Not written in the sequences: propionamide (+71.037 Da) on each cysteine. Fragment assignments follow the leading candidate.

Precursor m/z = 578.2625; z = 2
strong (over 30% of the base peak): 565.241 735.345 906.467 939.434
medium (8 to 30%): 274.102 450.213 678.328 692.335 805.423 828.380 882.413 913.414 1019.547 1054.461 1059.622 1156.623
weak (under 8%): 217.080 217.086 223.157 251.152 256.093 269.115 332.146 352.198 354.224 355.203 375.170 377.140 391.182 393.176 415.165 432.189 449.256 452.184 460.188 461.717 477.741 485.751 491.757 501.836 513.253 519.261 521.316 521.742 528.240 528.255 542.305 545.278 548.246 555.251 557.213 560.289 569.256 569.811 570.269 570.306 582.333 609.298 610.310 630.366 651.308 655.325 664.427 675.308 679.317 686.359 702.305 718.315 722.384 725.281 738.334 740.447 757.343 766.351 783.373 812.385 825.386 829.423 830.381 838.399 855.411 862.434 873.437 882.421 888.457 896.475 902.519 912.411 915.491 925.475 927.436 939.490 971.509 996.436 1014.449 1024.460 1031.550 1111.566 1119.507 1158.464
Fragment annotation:
ion	m/z
y3 +TCR	450.213
y4 +D	565.241
y5 +I	678.328
y6 +G	735.345
y7 +F	882.413
y8 +G	939.434
y9 +D	1054.461
b2 +TD	217.080
b3 +G	274.102
y6-NH3	718.315
b3-H2O	256.093
precursor-H2O^2+	569.256
Suggested sequence: TDGFGIDTCR 99%
Modified residues: only the fixed ones; Formula: C47H74N14O18S; Theoretical neutral mass: 1154.5026 Da; Bonds covered: 7 of 9; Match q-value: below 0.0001; Source protein: Calpain small subunit 1 (CAPNS1, P04632); Location: 136-145; Protein's organism: Homo sapiens; Residues whose order the peaks leave open: T8-R10

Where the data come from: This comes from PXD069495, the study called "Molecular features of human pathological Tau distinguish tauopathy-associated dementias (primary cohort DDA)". Sample source (organism): Homo sapiens. Sample conditions: material: cerebral cortex; clinical group: Alzheimer disease; extract: sarkosyl-insoluble fraction. Protease: trypsin. Recorded on timsTOF Pro.